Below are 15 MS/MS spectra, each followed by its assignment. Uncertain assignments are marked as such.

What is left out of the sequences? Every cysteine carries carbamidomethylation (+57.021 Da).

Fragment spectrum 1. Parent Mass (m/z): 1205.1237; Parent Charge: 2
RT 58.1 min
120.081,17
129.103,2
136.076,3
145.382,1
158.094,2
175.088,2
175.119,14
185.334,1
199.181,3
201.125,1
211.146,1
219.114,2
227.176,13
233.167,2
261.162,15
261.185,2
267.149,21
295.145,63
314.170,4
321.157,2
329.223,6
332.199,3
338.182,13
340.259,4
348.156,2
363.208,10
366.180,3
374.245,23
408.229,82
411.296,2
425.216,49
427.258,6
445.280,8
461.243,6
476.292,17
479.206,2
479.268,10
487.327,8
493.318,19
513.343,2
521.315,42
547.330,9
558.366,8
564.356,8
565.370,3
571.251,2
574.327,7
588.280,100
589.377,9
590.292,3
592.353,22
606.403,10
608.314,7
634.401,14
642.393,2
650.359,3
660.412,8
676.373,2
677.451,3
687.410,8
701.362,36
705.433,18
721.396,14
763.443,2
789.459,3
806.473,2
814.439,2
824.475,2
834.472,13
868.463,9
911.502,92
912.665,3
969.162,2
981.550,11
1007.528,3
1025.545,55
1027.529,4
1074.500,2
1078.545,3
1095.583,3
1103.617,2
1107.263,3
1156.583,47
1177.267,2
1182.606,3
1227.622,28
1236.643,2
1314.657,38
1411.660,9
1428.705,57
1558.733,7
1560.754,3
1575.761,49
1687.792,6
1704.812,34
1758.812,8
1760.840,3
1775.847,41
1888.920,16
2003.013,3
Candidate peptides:
#1 FFLLLAEFNSAMNPIIYSYR [99%]
PTMs: none
Matched intensity: 83%
Bond coverage: 18 of 19
Interpreted peaks: {"120.081": "Imm-F", "136.076": "Imm-Y", "158.094": "y1-NH3+", "175.119": "y1+", "199.181": "LL-CO internal", "211.146": "PI internal", "227.176": "LL internal", "233.167": "FL-CO internal", "261.162": "FL internal", "267.149": "a2+", "295.145": "b2+", "314.170": "LAE internal", "321.157": "y2-NH3+", "338.182": "y2+", "340.259": "LLL internal", "348.156": "AEF internal", "374.245": "FLL internal", "408.229": "b3+", "411.296": "LLLA internal", "425.216": "y3+", "427.258": "LLAE internal", "461.243": "LAEF internal", "487.327": "FLLL internal", "493.318": "a4+", "521.315": "b4+", "571.251": "y4-NH3+", "574.327": "PIIYS internal", "588.280": "y4+", "606.403": "a5+", "634.401": "b5+", "701.362": "y5+", "705.433": "b6+", "814.439": "y6+", "834.472": "b7+", "911.502": "y7+", "981.550": "b8+", "1007.528": "y8-H2O+", "1025.545": "y8+", "1095.583": "b9+", "1156.583": "y9+", "1182.606": "b10+", "1227.622": "y10+", "1236.643": "b11-NH3+", "1314.657": "y11+", "1411.660": "y12-NH3+", "1428.705": "y12+", "1558.733": "y13-NH3+", "1575.761": "y13+", "1687.792": "y14-NH3+", "1704.812": "y14+", "1758.812": "y15-NH3+", "1775.847": "y15+", "1888.920": "y16+"}

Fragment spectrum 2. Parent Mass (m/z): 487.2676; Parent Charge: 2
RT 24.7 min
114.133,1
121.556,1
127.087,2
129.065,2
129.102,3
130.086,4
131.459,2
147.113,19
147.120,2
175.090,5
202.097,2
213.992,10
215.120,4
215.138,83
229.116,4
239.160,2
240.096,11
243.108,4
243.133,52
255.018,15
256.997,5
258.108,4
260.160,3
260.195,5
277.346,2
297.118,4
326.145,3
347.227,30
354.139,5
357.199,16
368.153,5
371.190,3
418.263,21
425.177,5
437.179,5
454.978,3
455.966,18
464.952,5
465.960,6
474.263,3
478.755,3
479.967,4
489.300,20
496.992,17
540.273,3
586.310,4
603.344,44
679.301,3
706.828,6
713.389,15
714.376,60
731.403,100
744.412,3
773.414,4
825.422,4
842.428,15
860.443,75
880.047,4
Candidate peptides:
#1 IEQNAASIK [99%]
PTMs: none
Matched intensity: 77%
Bond coverage: 8 of 8
Interpreted peaks: {"129.102": "y1-H2O+", "130.086": "y1-NH3+", "147.113": "y1+", "215.138": "a2+", "240.096": "EQ-H2O internal", "243.108": "QN internal", "243.133": "b2+", "258.108": "EQ internal", "260.195": "y2+", "347.227": "y3+", "357.199": "y7-H2O++", "371.190": "b3+", "418.263": "y4+", "478.755": "precursor-NH3++", "489.300": "y5+", "586.310": "y6-NH3+", "603.344": "y6+", "713.389": "y7-H2O+", "714.376": "y7-NH3+", "731.403": "y7+", "842.428": "y8-H2O+", "860.443": "y8+"}

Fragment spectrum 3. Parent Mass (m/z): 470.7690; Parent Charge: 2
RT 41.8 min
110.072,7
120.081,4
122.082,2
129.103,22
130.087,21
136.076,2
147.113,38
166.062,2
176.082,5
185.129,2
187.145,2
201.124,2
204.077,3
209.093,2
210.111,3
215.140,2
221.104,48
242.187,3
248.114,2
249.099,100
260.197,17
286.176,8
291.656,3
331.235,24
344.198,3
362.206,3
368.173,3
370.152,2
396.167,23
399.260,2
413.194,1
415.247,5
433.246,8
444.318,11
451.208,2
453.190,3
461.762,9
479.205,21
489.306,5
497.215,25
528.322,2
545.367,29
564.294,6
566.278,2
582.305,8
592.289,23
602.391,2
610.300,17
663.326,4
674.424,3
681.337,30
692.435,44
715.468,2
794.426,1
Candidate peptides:
#1 [Gln->pyro-Glu]-QHFTIALK [99%]
PTMs: cyclisation to pyroglutamate on the N-terminus
Matched intensity: 92%
Bond coverage: 7 of 7
Interpreted peaks: {"110.072": "Imm-H", "120.081": "Imm-F", "129.103": "y1-H2O+", "130.087": "y1-NH3+", "147.113": "y1+", "185.129": "IA internal", "187.145": "TI-CO internal", "215.140": "TI internal", "221.104": "a2+", "242.187": "y2-H2O+", "249.099": "b2+", "260.197": "y2+", "286.176": "TIA internal", "331.235": "y3+", "344.198": "FTI-H2O internal", "362.206": "FTI internal", "368.173": "a3+", "396.167": "b3+", "399.260": "TIAL internal", "415.247": "y7++", "433.246": "FTIA internal", "444.318": "y4+", "461.762": "precursor-H2O++", "479.205": "b4-H2O+", "497.215": "b4+", "545.367": "y5+", "582.305": "a5+", "592.289": "b5-H2O+", "610.300": "b5+", "663.326": "b6-H2O+", "674.424": "y6-H2O+", "681.337": "b6+", "692.435": "y6+", "794.426": "b7+"}

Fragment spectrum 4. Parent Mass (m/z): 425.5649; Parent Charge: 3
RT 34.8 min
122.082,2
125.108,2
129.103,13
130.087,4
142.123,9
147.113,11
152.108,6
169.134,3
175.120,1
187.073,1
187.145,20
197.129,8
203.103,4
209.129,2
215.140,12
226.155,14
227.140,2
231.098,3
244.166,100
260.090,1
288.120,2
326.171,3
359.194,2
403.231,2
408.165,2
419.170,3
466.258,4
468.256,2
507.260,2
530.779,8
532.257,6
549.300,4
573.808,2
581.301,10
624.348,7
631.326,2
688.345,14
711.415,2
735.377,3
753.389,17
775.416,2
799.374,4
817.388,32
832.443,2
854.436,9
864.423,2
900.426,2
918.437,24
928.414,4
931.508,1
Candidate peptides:
#1 LTEGVLM[Oxidation]RDPK [99%]
PTMs: oxidation on M7
Matched intensity: 61%
Bond coverage: 7 of 10
Interpreted peaks: {"129.103": "y1-H2O+", "130.087": "y1-NH3+", "147.113": "y1+", "187.073": "EG internal", "187.145": "a2+", "197.129": "b2-H2O+", "203.103": "TE-CO internal", "215.140": "b2+", "226.155": "y2-H2O+", "227.140": "y2-NH3+", "231.098": "TE internal", "244.166": "y2+", "288.120": "TEG internal", "326.171": "b3-H2O+", "359.194": "y3+", "419.170": "M[Oxidation]RD internal", "466.258": "y8++", "507.260": "b9-H2O++", "530.779": "y9++", "532.257": "LM[Oxidation]RD internal", "549.300": "y10-CH4SO++", "581.301": "y10++", "711.415": "y6-CH4SO+", "775.416": "y6+", "931.508": "y8+"}

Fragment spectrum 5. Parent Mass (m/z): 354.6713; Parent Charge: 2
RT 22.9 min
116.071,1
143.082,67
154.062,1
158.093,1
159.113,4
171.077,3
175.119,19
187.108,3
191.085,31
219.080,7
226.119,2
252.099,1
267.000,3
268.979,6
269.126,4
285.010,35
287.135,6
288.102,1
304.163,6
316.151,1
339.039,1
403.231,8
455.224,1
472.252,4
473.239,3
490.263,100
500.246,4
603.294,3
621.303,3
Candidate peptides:
#1 SMSVER [99%]
PTMs: none
Matched intensity: 60%
Bond coverage: 5 of 5
Interpreted peaks: {"158.093": "y1-NH3+", "159.113": "SV-CO internal", "175.119": "y1+", "187.108": "SV internal", "191.085": "a2+", "219.080": "b2+", "287.135": "y2-NH3+", "288.102": "b3-H2O+", "304.163": "y2+", "316.151": "SVE internal", "403.231": "y3+", "472.252": "y4-H2O+", "473.239": "y4-NH3+", "490.263": "y4+", "603.294": "y5-H2O+", "621.303": "y5+"}

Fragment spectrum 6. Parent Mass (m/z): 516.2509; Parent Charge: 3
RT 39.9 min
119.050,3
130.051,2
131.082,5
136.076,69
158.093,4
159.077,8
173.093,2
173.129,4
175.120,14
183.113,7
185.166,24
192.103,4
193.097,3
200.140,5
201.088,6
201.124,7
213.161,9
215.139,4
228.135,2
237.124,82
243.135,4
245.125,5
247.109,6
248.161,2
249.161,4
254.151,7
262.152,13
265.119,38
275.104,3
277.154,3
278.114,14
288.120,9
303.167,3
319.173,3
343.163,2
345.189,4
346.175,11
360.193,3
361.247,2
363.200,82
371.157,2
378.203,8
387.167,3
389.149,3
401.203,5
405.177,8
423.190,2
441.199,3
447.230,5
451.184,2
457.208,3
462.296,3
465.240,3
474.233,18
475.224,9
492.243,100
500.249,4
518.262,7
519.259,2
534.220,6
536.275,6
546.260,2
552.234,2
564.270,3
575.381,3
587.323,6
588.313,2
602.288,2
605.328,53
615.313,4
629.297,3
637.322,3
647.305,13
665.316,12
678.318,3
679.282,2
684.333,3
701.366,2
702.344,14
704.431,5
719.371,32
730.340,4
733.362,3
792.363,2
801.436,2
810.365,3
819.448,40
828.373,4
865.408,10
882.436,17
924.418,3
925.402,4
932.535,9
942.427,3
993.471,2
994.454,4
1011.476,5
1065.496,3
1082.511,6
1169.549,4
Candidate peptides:
#1 TYLSAEYNLETSR [99%]
PTMs: none
Matched intensity: 79%
Bond coverage: 11 of 12
Interpreted peaks: {"131.082": "SA-CO internal", "136.076": "Imm-Y", "158.093": "y1-NH3+", "159.077": "SA internal", "173.093": "AE-CO internal", "173.129": "LS-CO internal", "175.120": "y1+", "183.113": "LS-H2O internal", "200.140": "NL-CO internal", "201.088": "AE internal", "201.124": "LS internal", "215.139": "LE-CO internal", "228.135": "NL internal", "237.124": "a2+", "243.135": "LE internal", "245.125": "y2-NH3+", "247.109": "b2-H2O+", "249.161": "YL-CO internal", "262.152": "y2+", "265.119": "b2+", "277.154": "YL internal", "278.114": "YN internal", "288.120": "SAE internal", "303.167": "y5++", "345.189": "y3-H2O+", "346.175": "y3-NH3+", "363.200": "y3+", "378.203": "b3+", "401.203": "LSAE internal", "447.230": "b4-H2O+", "451.184": "SAEY internal", "465.240": "b4+", "474.233": "y4-H2O+", "492.243": "y4+", "518.262": "b5-H2O+", "536.275": "b5+", "587.323": "y5-H2O+", "605.328": "y5+", "637.322": "a6+", "647.305": "b6-H2O+", "665.316": "b6+", "701.366": "y6-H2O+", "702.344": "y6-NH3+", "719.371": "y6+", "810.365": "b7-H2O+", "828.373": "b7+", "865.408": "y7-NH3+", "882.436": "y7+", "924.418": "b8-H2O+", "925.402": "b8-NH3+", "942.427": "b8+", "993.471": "y8-H2O+", "994.454": "y8-NH3+", "1011.476": "y8+", "1065.496": "y9-NH3+", "1082.511": "y9+", "1169.549": "y10+"}

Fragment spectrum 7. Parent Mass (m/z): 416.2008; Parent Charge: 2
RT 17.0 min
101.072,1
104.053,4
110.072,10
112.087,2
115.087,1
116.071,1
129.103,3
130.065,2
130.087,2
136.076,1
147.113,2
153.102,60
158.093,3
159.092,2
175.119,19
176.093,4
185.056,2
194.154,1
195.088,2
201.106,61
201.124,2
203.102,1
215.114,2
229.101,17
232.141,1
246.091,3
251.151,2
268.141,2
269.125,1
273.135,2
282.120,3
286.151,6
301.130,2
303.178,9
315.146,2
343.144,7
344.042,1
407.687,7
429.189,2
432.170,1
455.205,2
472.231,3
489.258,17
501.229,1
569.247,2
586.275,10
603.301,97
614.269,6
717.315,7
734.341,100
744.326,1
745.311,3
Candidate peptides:
#1 PMNWQR [99%]
PTMs: none
Matched intensity: 76%
Bond coverage: 5 of 5
Interpreted peaks: {"101.072": "Imm-Q", "104.053": "Imm-M", "112.087": "Imm-R-NH3", "158.093": "y1-NH3+", "159.092": "Imm-W", "175.119": "y1+", "201.106": "a2+", "229.101": "b2+", "246.091": "MN internal", "273.135": "NW-CO internal", "286.151": "y2-NH3+", "301.130": "NW internal", "303.178": "y2+", "315.146": "a3+", "343.144": "b3+", "407.687": "precursor-NH3++", "429.189": "NWQ internal", "432.170": "MNW internal", "472.231": "y3-NH3+", "489.258": "y3+", "586.275": "y4-NH3+", "603.301": "y4+", "717.315": "y5-NH3+", "734.341": "y5+"}

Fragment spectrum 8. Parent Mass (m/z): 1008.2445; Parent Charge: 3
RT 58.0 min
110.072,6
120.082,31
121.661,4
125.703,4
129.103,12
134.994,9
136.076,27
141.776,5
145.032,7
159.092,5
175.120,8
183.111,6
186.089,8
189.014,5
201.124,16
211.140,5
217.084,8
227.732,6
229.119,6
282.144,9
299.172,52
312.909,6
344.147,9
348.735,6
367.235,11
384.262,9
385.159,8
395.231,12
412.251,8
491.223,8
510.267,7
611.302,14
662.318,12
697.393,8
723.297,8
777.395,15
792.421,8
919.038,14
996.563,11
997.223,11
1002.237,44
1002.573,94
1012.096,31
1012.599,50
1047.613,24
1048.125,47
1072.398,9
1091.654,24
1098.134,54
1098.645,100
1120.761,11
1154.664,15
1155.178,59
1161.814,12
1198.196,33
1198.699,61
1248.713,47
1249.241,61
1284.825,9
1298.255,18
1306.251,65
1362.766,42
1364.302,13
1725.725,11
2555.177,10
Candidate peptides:
#1 QGLIDTSLTASVANLLAIAIERHITVFR [90%]
PTMs: none
Matched intensity: 63%
Bond coverage: 11 of 27
Interpreted peaks: {"110.072": "Imm-H", "120.082": "Imm-F", "175.120": "y1+", "183.111": "SL-H2O internal", "186.089": "b2+", "201.124": "SL internal", "217.084": "DT internal", "229.119": "ID internal", "282.144": "b3-NH3+", "299.172": "b3+", "384.262": "a4+", "395.231": "b4-NH3+", "412.251": "b4+", "611.302": "b6-NH3+", "919.038": "y16++", "1002.237": "precursor-H2O+++", "1002.573": "precursor-NH3+++", "1012.096": "y18++", "1012.599": "y18++ M+1", "1047.613": "y19++", "1098.134": "y20++", "1098.645": "y20++ M+1", "1154.664": "y21++", "1198.196": "y22++", "1198.699": "y22++ M+1", "1248.713": "y23++", "1306.251": "y24++", "1362.766": "y25++"}

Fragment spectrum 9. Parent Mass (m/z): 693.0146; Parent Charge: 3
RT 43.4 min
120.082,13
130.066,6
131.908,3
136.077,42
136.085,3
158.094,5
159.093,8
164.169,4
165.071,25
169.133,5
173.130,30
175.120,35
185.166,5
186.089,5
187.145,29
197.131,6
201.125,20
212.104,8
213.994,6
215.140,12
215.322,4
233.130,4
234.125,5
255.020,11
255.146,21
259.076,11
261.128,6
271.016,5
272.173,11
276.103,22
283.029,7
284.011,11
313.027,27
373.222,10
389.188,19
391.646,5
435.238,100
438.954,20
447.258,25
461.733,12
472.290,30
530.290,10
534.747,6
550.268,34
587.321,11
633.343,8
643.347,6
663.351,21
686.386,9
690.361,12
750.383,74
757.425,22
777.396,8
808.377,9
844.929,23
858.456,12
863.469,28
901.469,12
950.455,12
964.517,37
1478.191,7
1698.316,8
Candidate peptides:
#1 M[Oxidation]QIGSRNFYTLSIDYPR [99%]
PTMs: oxidation on M1
Matched intensity: 62%
Bond coverage: 11 of 16
Interpreted peaks: {"120.082": "Imm-F", "136.077": "Imm-Y", "158.094": "y1-NH3+", "173.130": "LS-CO internal", "175.120": "y1+", "187.145": "TL-CO internal", "197.131": "TL-H2O internal", "201.125": "LS internal", "212.104": "b2-CH4SO+", "215.140": "TL internal", "255.146": "y2-NH3+", "259.076": "b2-NH3+", "272.173": "y2+", "276.103": "b2+", "389.188": "b3+", "435.238": "y3+", "550.268": "y4+", "663.351": "y5+", "750.383": "y6+", "844.929": "y14++", "863.469": "y7+", "901.469": "y15++", "950.455": "b8+", "964.517": "y8+"}

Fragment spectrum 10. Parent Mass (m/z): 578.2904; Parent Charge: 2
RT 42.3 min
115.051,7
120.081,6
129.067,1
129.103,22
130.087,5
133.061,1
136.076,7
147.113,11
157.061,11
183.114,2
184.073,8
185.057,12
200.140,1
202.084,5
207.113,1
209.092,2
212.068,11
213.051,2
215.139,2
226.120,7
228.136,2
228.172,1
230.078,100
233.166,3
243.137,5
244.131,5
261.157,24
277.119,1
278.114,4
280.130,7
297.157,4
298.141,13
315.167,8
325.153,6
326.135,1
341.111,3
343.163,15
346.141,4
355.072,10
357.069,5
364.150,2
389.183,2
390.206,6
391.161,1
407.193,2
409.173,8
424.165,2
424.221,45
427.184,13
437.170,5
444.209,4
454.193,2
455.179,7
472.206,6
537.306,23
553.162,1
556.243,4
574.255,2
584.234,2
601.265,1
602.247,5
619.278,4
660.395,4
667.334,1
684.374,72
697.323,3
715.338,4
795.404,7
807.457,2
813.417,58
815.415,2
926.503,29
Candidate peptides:
#1 NN[Deamidated]LEFIYNK [75%]
#2 N[Deamidated]NLEFIYNK [25%]
The fragments leave the site open.
Interpreted peaks, taking the likeliest candidate: {"120.081": "Imm-F", "129.103": "y1-H2O+", "130.087": "y1-NH3+", "136.076": "Imm-Y", "147.113": "y1+", "202.084": "a2+", "212.068": "b2-H2O+", "213.051": "b2-NH3+", "215.139": "LE-CO internal", "230.078": "b2+", "243.137": "LE internal", "244.131": "y2-NH3+", "261.157": "y2+", "277.119": "EF internal", "278.114": "YN internal", "315.167": "a3+", "325.153": "b3-H2O+", "326.135": "b3-NH3+", "343.163": "b3+", "390.206": "LEF internal", "407.193": "y3-NH3+", "424.221": "y3+", "444.209": "a4+", "454.193": "b4-H2O+", "455.179": "b4-NH3+", "472.206": "b4+", "537.306": "y4+", "601.265": "b5-H2O+", "602.247": "b5-NH3+", "619.278": "b5+", "684.374": "y5+", "715.338": "b6-NH3+", "795.404": "y6-H2O+", "813.417": "y6+", "926.503": "y7+"}

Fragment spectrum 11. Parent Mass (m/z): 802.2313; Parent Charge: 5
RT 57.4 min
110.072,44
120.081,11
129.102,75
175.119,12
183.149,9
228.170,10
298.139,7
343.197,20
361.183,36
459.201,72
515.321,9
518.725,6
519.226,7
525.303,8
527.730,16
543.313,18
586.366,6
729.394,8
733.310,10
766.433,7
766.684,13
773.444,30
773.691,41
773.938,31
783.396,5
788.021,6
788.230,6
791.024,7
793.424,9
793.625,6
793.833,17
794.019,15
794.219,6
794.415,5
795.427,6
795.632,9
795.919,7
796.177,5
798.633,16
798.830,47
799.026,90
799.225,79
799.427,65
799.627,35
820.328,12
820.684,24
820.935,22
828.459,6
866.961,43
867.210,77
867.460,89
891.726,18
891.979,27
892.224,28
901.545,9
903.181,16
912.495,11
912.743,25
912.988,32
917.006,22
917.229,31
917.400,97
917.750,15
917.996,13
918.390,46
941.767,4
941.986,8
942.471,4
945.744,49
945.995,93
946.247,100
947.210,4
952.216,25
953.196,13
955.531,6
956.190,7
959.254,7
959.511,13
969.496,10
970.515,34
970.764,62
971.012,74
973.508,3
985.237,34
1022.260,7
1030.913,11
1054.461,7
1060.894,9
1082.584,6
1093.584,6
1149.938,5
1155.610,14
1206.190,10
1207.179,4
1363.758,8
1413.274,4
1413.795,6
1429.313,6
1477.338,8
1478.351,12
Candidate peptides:
#1 KVDTVWVNVGGLRAAVYVLIRTPQAFVHPSEQDGER [90%]
PTMs: none
Matched intensity: 38%
Bond coverage: 15 of 35
Interpreted peaks: {"110.072": "Imm-H", "120.081": "Imm-F", "175.119": "y1+", "228.170": "b2+", "343.197": "b3+", "361.183": "y3+", "459.201": "y8++", "515.321": "a5+", "518.725": "y9-H2O++", "519.226": "y9-H2O++ M+1", "525.303": "b5-H2O+", "527.730": "y9++", "543.313": "b5+", "729.394": "b6+", "733.310": "y6+", "798.633": "precursor-H2O^5", "798.830": "precursor-NH3^5", "799.026": "precursor-NH3^5 M+1", "799.225": "precursor-NH3^5 M+2", "799.427": "precursor-NH3^5 M+3", "828.459": "b7+", "903.181": "b25+++", "917.400": "y8+", "952.216": "b26+++", "955.531": "b18-H2O++", "970.515": "y26+++", "985.237": "b27+++", "1030.913": "b28+++", "1054.461": "y9+", "1093.584": "y30+++", "1155.610": "b11+", "1206.190": "b22++", "1477.338": "b27++"}

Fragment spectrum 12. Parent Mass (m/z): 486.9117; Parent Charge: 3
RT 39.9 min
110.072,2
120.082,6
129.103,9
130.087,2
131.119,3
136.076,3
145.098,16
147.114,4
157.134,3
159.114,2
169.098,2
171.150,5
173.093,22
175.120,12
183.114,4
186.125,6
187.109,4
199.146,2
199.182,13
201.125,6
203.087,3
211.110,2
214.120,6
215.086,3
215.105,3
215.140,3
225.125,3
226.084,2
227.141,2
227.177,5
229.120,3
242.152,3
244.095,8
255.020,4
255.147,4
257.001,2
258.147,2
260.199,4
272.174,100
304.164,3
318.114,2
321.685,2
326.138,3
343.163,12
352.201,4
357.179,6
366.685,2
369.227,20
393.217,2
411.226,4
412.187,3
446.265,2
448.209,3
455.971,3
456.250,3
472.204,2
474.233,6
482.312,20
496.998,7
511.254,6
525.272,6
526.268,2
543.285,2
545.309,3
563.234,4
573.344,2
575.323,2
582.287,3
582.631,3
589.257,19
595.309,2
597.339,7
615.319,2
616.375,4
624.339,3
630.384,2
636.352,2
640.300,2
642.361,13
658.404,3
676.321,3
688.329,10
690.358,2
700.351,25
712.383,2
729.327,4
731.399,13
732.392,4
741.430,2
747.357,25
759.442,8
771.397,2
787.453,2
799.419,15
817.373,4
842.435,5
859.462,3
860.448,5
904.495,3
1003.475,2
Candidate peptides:
#1 VNEISVEVDSDPR [99%]
PTMs: none
Matched intensity: 33%
Bond coverage: 10 of 12
Interpreted peaks: {"175.120": "y1+", "186.125": "a2+", "214.120": "b2+", "255.147": "y2-NH3+", "272.174": "y2+", "326.138": "b3-NH3+", "343.163": "b3+", "357.179": "NEI internal", "456.250": "b4+", "474.233": "y4+", "525.272": "b5-H2O+", "543.285": "b5+", "589.257": "y5+", "624.339": "b6-H2O+", "688.329": "y6+", "771.397": "b7+", "817.373": "y7+", "1003.475": "y9+"}

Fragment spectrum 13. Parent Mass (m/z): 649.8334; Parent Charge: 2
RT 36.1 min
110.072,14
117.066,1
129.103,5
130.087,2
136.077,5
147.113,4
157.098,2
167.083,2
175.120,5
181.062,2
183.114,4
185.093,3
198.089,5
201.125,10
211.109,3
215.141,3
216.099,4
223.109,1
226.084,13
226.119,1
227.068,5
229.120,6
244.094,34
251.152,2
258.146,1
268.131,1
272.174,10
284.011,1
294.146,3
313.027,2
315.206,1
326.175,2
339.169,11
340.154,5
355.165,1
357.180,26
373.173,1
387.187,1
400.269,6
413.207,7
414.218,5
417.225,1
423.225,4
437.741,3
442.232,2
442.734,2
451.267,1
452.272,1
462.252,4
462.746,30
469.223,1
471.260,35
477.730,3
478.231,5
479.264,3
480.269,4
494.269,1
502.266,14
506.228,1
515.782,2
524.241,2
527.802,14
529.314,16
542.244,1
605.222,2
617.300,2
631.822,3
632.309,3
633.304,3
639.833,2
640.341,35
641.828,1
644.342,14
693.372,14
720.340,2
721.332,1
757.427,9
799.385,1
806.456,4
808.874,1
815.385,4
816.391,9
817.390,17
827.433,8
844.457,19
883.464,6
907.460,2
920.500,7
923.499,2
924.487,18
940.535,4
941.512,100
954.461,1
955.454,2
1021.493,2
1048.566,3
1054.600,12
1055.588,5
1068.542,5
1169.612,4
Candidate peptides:
#1 QDLPSLDEKPR as its M+1 isotope [90%]
PTMs: none
Matched intensity: 69%
Bond coverage: 9 of 10
Interpreted peaks: {"157.098": "PS-CO internal", "167.083": "PS-H2O internal", "175.120": "y1+", "183.114": "SL-H2O internal", "185.093": "PS internal", "201.125": "SL internal", "216.099": "a2+", "226.084": "b2-H2O+", "227.068": "b2-NH3+", "229.120": "DL internal", "244.094": "b2+", "258.146": "EK internal", "272.174": "y2+", "326.175": "DLP internal", "339.169": "b3-H2O+", "340.154": "b3-NH3+", "355.165": "DEK-H2O internal", "357.180": "b3+", "373.173": "DEK internal", "400.269": "y3+", "413.207": "DLPS internal", "414.218": "y7-NH3++", "462.252": "y8-H2O++", "462.746": "y8-NH3++", "471.260": "y8++", "524.241": "b5-NH3+", "527.802": "y9++", "529.314": "y4+", "640.341": "precursor-H2O++", "644.342": "y5+", "757.427": "y6+", "827.433": "y7-NH3+", "844.457": "y7+", "923.499": "y8-H2O+", "924.487": "y8-NH3+", "941.512": "y8+", "1054.600": "y9+"}

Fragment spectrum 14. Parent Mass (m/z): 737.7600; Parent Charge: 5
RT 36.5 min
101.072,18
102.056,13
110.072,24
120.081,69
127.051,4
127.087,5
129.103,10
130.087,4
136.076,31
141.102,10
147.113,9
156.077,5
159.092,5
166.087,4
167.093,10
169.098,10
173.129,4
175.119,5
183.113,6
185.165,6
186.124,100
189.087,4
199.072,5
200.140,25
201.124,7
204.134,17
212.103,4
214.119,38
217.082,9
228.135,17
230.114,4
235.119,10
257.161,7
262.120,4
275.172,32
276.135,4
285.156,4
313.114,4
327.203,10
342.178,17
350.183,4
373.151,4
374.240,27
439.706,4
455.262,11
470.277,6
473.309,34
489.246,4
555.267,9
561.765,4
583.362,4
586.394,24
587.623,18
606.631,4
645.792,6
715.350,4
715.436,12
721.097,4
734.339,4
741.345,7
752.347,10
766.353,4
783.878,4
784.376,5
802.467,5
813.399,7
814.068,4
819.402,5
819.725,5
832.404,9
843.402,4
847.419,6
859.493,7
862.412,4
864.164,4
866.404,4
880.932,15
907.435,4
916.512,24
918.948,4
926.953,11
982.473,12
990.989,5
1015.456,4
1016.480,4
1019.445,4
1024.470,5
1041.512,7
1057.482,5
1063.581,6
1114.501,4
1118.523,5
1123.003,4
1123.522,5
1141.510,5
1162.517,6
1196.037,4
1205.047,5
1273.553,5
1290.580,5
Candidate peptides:
#1 NVQFNYPHTSVTDVTQNNFHNYFGGSEIVVAGK as its M+1 isotope [90%]
PTMs: none
Matched intensity: 70%
Bond coverage: 19 of 32
Interpreted peaks: {"101.072": "Imm-Q", "102.056": "Imm-E", "110.072": "Imm-H", "120.081": "Imm-F", "129.103": "y1-H2O+", "130.087": "y1-NH3+", "136.076": "Imm-Y", "147.113": "y1+", "173.129": "VT-CO internal", "183.113": "VT-H2O internal", "186.124": "a2+", "189.087": "TS internal", "199.072": "TD-H2O internal", "200.140": "VQ-CO internal", "201.124": "VT internal", "204.134": "y2+", "212.103": "TQ-H2O internal", "214.119": "b2+", "217.082": "TD internal", "228.135": "VQ internal", "230.114": "TQ internal", "235.119": "PH internal", "257.161": "y3-H2O+", "262.120": "FN internal", "275.172": "y3+", "276.135": "QF internal", "327.203": "VVAG internal", "342.178": "b3+", "374.240": "y4+", "473.309": "y5+", "489.246": "b4+", "586.394": "y6+", "715.436": "y7+", "752.347": "b13++", "766.353": "b6+", "802.467": "y8+", "843.402": "b15-H2O++", "859.493": "y9+", "907.435": "b16-H2O++", "916.512": "y10+", "926.953": "y17++", "982.473": "y18-NH3++", "990.989": "y18++", "1041.512": "y19++", "1063.581": "y11+"}

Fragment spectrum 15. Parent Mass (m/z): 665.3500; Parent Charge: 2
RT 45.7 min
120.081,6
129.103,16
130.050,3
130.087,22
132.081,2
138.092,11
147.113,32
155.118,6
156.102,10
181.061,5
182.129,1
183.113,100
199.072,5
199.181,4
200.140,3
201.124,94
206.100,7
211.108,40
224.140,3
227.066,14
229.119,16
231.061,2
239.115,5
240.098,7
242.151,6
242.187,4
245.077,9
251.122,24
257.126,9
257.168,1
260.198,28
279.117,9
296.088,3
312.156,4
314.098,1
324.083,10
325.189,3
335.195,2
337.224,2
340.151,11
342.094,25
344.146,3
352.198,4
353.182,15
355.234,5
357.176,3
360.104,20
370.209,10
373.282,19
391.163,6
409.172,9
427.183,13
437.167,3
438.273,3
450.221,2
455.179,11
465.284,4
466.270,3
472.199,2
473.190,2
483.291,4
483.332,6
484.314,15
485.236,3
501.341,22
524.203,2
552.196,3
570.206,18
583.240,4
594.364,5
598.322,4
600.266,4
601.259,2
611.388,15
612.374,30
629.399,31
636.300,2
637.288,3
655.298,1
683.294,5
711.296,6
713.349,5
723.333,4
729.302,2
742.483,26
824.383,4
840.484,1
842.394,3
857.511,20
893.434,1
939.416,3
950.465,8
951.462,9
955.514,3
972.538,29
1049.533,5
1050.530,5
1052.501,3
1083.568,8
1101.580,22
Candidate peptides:
#1 Q[Deamidated]VEDDIQQLLK [99%]
PTMs: deamidation on Q1
Matched intensity: 62%
Bond coverage: 9 of 10
Interpreted peaks: {"129.103": "y1-H2O+", "130.087": "y1-NH3+", "147.113": "y1+", "201.124": "a2+", "211.108": "b2-H2O+", "227.066": "ED-H2O internal", "229.119": "b2+", "231.061": "DD internal", "242.151": "IQ internal", "242.187": "y2-H2O+", "245.077": "ED internal", "257.126": "QQ internal", "260.198": "y2+", "340.151": "b3-H2O+", "342.094": "EDD-H2O internal", "344.146": "VED internal", "355.234": "QLL internal", "357.176": "DIQ internal", "360.104": "EDD internal", "370.209": "IQQ internal", "373.282": "y3+", "455.179": "b4-H2O+", "473.190": "b4+", "483.291": "IQQL internal", "483.332": "y4-H2O+", "484.314": "y4-NH3+", "485.236": "DIQQ internal", "501.341": "y4+", "570.206": "b5-H2O+", "612.374": "y5-NH3+", "629.399": "y5+", "683.294": "b6-H2O+", "742.483": "y6+", "840.484": "y7-NH3+", "857.511": "y7+", "955.514": "y8-NH3+", "972.538": "y8+", "1083.568": "y9-H2O+", "1101.580": "y9+"}

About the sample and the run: Derived from Homo sapiens. Protease: trypsin. Ion dissociation was performed by HCD.